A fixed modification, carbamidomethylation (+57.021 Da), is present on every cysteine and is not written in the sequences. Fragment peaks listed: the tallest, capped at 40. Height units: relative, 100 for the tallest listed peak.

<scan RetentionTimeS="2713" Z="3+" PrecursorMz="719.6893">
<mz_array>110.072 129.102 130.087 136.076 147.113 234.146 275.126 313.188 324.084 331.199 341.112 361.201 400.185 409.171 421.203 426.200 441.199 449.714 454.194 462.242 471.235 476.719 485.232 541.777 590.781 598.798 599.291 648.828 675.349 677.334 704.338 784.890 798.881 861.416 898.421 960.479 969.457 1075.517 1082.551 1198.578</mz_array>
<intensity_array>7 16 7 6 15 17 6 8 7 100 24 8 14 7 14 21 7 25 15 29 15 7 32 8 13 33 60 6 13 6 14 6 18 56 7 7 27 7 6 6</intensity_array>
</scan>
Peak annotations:
- 147.113: y1
- 234.146: y2
- 331.199: y3
- 462.242: y4
- 675.349: y6
- 861.416: y8
- 960.479: y9
- 1075.517: y10
- 341.112: b3
- 454.194: b4
- 704.338: b6
- 421.203: b7^2
- 898.421: b8
- 449.714: b8^2
- 969.457: b9
- 485.232: b9^2
- 1082.551: b10
- 541.777: b10^2
- 599.291: b11^2
- 648.828: b12^2
- 677.334: b13^2
- 798.881: b15^2
- 129.102: y1-18
- 130.087: y1-17
- 313.188: y3-18
- 324.084: b3-17
- 441.199: b8-17^2
- 476.719: b9-17^2
- 590.781: b11-17^2
- 426.200: a4
- 275.126: internal HH
- 400.185: internal VGEN
- 110.072: imm H
Call: [-17.0265]-QNDILHHGALDVGENVMPSK
Match confidence: 0.99
Intensity explained: 88%
Backbone bonds with an ion: 16 of 19
Protein match: Alpha-1,3-mannosyl-glycoprotein 4-beta-N-acetylglucosaminyltransferase C (MGAT4C, Q9UBM8)
Residues: 402-421
Species: Homo sapiens
Precursor neutral mass: 2156.046 Da

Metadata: Origin (species): Homo sapiens. The proteins had been digested by trypsin. The data were collected using HCD fragmentation.